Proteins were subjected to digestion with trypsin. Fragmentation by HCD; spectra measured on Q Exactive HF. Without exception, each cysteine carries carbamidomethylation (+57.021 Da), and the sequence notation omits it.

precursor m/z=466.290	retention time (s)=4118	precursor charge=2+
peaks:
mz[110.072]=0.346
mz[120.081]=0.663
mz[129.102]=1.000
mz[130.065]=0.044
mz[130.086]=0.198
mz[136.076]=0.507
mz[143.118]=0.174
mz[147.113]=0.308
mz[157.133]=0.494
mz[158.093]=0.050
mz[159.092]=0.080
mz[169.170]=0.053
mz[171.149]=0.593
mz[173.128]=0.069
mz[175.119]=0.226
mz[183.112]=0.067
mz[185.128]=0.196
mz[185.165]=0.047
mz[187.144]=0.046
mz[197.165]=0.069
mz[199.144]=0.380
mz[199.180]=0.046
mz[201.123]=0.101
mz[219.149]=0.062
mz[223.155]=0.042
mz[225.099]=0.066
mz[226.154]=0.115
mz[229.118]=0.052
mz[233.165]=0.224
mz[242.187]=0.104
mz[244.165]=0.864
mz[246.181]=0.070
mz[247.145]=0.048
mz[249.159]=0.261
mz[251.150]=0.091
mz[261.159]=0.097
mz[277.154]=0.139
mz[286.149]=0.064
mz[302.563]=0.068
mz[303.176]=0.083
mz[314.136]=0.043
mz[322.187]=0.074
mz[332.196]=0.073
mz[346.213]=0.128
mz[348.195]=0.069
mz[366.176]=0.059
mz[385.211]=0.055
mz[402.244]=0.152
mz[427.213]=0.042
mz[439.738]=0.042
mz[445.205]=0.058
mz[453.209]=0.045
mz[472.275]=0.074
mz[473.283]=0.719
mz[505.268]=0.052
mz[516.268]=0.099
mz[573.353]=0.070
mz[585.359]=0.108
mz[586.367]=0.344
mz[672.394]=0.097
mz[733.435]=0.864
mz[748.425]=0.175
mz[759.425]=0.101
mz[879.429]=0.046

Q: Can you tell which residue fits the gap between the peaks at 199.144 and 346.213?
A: A gap of 147.069 fits phenylalanine (F), residue mass 147.068.

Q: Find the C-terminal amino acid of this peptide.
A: It is arginine (R).

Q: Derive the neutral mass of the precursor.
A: It is 930.565 Da, since (m/z − 1.00728) × 2 gives that value.

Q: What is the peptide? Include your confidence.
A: VVFIAVAGR 99%

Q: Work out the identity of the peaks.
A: 120.081 (immonium F), 158.093 (y1-NH3), 171.149 (a2), 175.119 (y1), 199.144 (b2), 286.149 (y3-NH3), 303.176 (y3), 332.196 (int. FIA), 346.213 (b3), 402.244 (y4), 473.283 (y5), 586.367 (y6), 733.435 (y7)

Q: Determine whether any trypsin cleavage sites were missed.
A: None present.

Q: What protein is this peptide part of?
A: PurE domain-containing protein (GEV33_012270, A0A8J6L964), residues 421 to 429; number of other genes with the same peptide: 1.